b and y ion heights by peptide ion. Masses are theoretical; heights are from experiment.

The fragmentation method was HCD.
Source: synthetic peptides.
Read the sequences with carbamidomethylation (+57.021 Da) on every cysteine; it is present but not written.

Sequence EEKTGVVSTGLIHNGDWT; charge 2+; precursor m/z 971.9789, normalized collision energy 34
259.092 10 b2
306.145 12 y2
387.187 21 b3
488.235 32 b4
545.257 16 b5
551.293 7 b11(2+)
592.236 6 y5
644.325 26 b6
729.295 100 y6
743.393 10 b7
842.379 23 y7
988.495 6 b10
1012.485 17 y9
1113.532 14 y10
1200.564 39 y11
1214.663 7 b12
1299.633 32 y12
1351.722 9 b13
1455.723 31 y14
1556.770 16 y15

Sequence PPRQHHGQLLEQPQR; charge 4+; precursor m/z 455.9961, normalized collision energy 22
175.119 5 y1
200.619 20 y3(2+)
264.648 2 y4(2+)
303.178 3 y2
313.495 4 b8(3+)
329.169 2 y5(2+)
351.190 14 b9(3+)
377.199 1 b6(2+)
388.884 8 b10(3+)
400.230 100 y3
431.899 25 b11(3+)
469.739 19 b8(2+)
474.585 16 b12(3+)
526.281 94 b9(2+)
528.289 21 y4
582.823 59 b10(2+)
647.344 78 b11(2+)
657.331 24 y5
711.373 17 b12(2+)
753.390 1 b6
770.416 1 y6

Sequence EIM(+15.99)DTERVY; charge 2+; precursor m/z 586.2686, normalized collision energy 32
182.081 23 y1
243.134 9 b2
281.150 5 y2
390.169 2 b3
437.251 25 y3
465.205 5 y7(2+)
521.747 2 y8(2+)
566.293 35 y4
667.341 64 y5
782.368 100 y6
891.388 3 b7
929.403 40 y7

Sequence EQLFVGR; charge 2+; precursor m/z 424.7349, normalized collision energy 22
175.119 3 y1
232.140 78 y2
239.642 3 y4(2+)
258.108 22 b2
296.184 12 y5(2+)
331.209 76 y3
360.214 2 y6(2+)
371.193 4 b3
478.277 100 y4
591.361 92 y5
719.420 1 y6

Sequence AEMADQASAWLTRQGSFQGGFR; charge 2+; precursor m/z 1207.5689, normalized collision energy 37
175.119 21 y1
201.087 21 b2
332.127 16 b3
379.209 4 y3
403.165 9 b4
436.230 9 y4
518.192 5 b5
564.289 5 y5
646.250 4 b6
717.287 5 b7
770.394 5 y13(2+)
805.913 7 y14(2+)
849.429 9 y15(2+)
855.411 14 y8
884.948 7 y16(2+)
948.977 100 y17(2+)
983.469 12 y9
1006.490 4 y18(2+)
1107.529 20 y20(2+)